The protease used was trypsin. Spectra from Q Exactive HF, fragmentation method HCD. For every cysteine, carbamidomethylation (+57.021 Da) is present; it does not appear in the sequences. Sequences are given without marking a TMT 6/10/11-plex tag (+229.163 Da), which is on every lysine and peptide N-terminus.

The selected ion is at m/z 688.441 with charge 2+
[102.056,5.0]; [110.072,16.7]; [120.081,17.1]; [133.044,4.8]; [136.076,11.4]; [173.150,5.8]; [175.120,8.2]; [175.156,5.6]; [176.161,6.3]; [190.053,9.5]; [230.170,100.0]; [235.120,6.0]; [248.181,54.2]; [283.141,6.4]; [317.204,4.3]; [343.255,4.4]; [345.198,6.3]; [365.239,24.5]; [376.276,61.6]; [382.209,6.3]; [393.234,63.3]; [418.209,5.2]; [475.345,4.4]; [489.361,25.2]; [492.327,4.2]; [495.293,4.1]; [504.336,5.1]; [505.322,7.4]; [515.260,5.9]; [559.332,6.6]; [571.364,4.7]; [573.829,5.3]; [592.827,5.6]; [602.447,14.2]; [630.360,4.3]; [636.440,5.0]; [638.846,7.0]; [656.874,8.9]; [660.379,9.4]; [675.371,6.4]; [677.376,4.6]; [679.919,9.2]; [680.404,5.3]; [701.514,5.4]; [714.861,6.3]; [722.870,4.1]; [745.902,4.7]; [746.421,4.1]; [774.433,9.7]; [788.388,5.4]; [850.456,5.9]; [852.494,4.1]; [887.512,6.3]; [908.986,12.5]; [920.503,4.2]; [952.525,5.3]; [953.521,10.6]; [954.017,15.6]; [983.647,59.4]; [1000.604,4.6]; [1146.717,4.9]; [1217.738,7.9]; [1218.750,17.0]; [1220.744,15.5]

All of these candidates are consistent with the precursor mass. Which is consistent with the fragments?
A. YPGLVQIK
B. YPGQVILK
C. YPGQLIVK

B fits best.

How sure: 98%
Peak assignments: 136.076 (imm Y), 230.170 (tag ion), 283.141 (internal-PGQ), 365.239 (a1), 376.276 (y1), 382.209 (internal-PGQV), 393.234 (b1), 489.361 (y2), 492.327 (y7 2+), 495.293 (internal-PGQVI), 602.447 (y3), 675.371 (b4), 701.514 (y4), 774.433 (b5), 887.512 (b6), 983.647 (y7), 1000.604 (b7)